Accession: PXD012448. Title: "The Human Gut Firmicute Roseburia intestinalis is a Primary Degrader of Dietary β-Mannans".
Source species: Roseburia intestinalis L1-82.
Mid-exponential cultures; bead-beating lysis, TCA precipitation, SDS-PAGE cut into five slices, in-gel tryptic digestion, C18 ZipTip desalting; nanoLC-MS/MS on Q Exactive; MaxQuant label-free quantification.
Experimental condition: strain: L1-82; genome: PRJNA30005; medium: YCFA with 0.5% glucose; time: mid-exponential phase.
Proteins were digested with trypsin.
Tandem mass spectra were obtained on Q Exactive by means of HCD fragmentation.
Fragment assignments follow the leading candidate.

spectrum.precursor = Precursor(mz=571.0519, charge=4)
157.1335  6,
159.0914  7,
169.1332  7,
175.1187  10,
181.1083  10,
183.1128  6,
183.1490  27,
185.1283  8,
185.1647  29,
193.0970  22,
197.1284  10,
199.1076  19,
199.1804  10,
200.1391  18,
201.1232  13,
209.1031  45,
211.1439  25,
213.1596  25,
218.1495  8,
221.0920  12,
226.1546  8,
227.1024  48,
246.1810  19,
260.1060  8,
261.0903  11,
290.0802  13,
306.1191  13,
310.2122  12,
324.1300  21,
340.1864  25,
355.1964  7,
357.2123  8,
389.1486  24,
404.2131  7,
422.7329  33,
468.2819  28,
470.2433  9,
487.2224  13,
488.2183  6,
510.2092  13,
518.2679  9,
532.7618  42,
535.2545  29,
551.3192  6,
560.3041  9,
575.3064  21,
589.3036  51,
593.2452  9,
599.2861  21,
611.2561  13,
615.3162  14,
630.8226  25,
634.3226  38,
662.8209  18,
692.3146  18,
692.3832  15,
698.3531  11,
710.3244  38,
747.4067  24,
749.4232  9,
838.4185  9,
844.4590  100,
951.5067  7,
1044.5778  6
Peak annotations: 246.18 y2; 535.25 y4; 634.32 y5; 747.41 y6; 844.46 y7; 422.73 y7++; 209.10 b2; 324.13 b3; 510.21 b4; 611.26 b5; 710.32 b6; 838.42 b7; 532.76 b9++; 589.30 b10++; 662.82 b11++; 357.21 y3-H2O; 306.12 b3-H2O; 593.25 b5-H2O; 692.31 b6-H2O; 181.11 a2; 183.11 internal TV-H2O; 183.15 internal IP-CO; 185.16 internal LV-CO; 199.11 internal PE-CO; 201.12 internal TV; 211.14 internal IP; 213.16 internal LV; 226.15 internal KP; 227.10 internal PE; 260.11 internal VC[Carbamidomethyl]; 290.08 internal C[Carbamidomethyl]E; 310.21 internal PLV; 340.19 internal PEI; 355.20 internal KPE; 389.15 internal VC[Carbamidomethyl]E; 468.28 internal KPEI; 470.24 internal PLVC[Carbamidomethyl]; 487.22 internal PEIM[Oxidation]; 488.22 internal VC[Carbamidomethyl]EV; 599.29 internal PLVC[Carbamidomethyl]E; 698.35 internal PLVC[Carbamidomethyl]EV; 159.09 imm. W
Peptide matches: {"HADWTVKPEIM[Oxidation]IPLVC[Carbamidomethyl]EVK": 0.99}
Modifications: oxidation on M11 and carbamidomethylation on C16 | Monoisotopic mass: 2280.1646 Da | Mass error: +6.1 ppm | Explained intensity: 79% | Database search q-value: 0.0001 | Protein match: Pyruvate, phosphate dikinase (ppdK, A0AAQ2UFV3) | Species: Roseburia intestinalis